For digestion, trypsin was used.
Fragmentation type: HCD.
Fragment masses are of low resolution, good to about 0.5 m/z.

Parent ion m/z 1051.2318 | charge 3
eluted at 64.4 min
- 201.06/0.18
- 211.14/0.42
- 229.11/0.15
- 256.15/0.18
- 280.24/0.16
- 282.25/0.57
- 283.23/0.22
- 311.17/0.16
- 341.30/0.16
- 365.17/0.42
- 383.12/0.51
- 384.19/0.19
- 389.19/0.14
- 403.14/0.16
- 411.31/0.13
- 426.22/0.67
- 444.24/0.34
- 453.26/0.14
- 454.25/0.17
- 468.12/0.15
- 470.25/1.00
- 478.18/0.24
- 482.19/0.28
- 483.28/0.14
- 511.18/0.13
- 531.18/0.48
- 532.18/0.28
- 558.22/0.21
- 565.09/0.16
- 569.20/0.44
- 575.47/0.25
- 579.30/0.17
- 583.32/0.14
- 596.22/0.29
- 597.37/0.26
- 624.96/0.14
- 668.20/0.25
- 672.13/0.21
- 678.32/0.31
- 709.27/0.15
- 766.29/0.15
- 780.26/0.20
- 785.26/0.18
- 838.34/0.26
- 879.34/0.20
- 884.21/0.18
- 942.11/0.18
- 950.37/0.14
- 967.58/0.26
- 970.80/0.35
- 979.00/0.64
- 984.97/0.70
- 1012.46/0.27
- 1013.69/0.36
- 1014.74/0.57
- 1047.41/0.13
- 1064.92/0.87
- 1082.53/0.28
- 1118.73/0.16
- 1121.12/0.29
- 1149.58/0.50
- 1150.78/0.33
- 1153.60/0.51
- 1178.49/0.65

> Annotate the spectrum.
444.24: y4
558.22: y5
672.13: y6
785.26: y7
1012.46: y9
1149.58: y10
575.47: y10^2
624.96: y11^2
942.11: y17^2
970.80: y18^2
1064.92: y20^2
1121.12: y21^2
1178.49: y22^2
201.06: b2
411.31: b4
482.19: b5
583.32: b6
229.11: y2-17
678.32: b7-18
454.25: a5

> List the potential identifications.
VTPLATITNLTSGGFSTEIVHQVLNNPTAR
P(correct): 99%
Alternatives: none

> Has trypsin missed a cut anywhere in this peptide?
Zero missed sites.

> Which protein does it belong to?
Putative sporulation-specific glycosylase YdhD (ydhD, O05495), residues 159 to 188.

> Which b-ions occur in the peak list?
b2, b4, b5 and b6.

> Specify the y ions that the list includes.
y4, y5, y6, y7, y9, y10, y11, y17, y18, y20, y21 and y22.